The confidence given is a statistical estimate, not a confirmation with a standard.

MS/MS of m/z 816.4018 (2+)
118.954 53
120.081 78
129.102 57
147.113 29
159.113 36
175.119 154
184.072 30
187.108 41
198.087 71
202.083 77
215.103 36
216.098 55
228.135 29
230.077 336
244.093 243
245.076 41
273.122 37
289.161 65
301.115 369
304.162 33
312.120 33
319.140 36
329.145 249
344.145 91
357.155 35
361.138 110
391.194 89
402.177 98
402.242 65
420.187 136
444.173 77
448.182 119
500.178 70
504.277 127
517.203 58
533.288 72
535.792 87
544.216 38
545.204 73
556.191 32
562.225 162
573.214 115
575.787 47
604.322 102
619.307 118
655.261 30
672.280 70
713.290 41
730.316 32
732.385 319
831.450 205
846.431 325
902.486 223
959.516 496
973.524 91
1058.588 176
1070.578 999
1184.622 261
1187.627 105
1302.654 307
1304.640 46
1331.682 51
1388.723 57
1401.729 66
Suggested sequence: [+57.0215]-ADGFNPAAVQAMINR
Chance of being right: 0.60
Also possible: AD[+57.0215]GFNPAAVQAMINR (0.10)
Measured neutral mass: 1630.789 Da
Assigned peaks, taking the likeliest candidate:
- 120.081: immonium F
- 175.119: y1
- 216.098: a2
- 228.135: internal-VQ
- 244.093: b2
- 273.122: a3
- 289.161: y2
- 301.115: b3
- 319.140: internal-GFN
- 402.242: y3
- 420.187: a4
- 448.182: b4
- 533.288: y4
- 535.792: y10²⁺
- 544.216: b5-H2O
- 545.204: b5-NH3
- 562.225: b5
- 604.322: y5
- 713.290: b7-NH3
- 730.316: b7
- 732.385: y6
- 831.450: y7
- 902.486: y8
- 973.524: y9
- 1070.578: y10
- 1184.622: y11
- 1331.682: y12
- 1388.723: y13

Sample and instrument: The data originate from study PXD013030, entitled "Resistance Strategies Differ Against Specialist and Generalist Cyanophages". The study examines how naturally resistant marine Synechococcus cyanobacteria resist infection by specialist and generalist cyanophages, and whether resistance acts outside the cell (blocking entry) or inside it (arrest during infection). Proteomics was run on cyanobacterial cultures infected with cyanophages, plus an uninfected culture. Recorded for this sample: organism: Synechococcus; treatment: cyanophage infection. Cleaved with trypsin. MS2 spectra: HCD, acquired on Q Exactive.